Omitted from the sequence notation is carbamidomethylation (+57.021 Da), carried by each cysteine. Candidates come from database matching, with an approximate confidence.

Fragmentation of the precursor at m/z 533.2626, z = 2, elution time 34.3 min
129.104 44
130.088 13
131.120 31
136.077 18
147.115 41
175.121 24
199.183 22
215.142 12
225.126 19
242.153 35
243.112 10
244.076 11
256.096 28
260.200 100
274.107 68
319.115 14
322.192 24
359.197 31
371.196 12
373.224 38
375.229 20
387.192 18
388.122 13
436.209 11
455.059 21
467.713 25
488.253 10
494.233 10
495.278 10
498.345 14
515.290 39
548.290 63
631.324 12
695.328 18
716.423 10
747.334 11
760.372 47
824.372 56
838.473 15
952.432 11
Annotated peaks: 548.290 = y4; 824.372 = y6; 760.372 = y6-CH4SO; 242.153 = b2; 467.713 = y7-H2O(2+); 322.192 = y2; 175.121 = y1; 225.126 = b2-NH3; 695.328 = y5; 631.324 = y5-CH4SO; 371.196 = b3; 952.432 = y7
Interpretation: IQEM[Oxidation]PEFR - 99%
Mods: oxidation on M4; Elemental formula: C46H72N12O15S; Calculated mass: 1064.4961 Da; Backbone bonds with an ion: 6 of 7; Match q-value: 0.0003; Protein: Histidine phosphatase family protein (RAK27_00685, A0AAW9JUK8); Location: 81-88; Species: Carnobacterium maltaromaticum; Order taken from the database: P5-E6

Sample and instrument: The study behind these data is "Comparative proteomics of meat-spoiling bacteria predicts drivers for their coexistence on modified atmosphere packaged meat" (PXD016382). Conditions of this sample: material: bacterial cells; medium: meat simulation medium; time: exponential growth phase. Peptides were produced with trypsin as the protease. The spectra come from Q Exactive HF-X, and fragmentation was by HCD.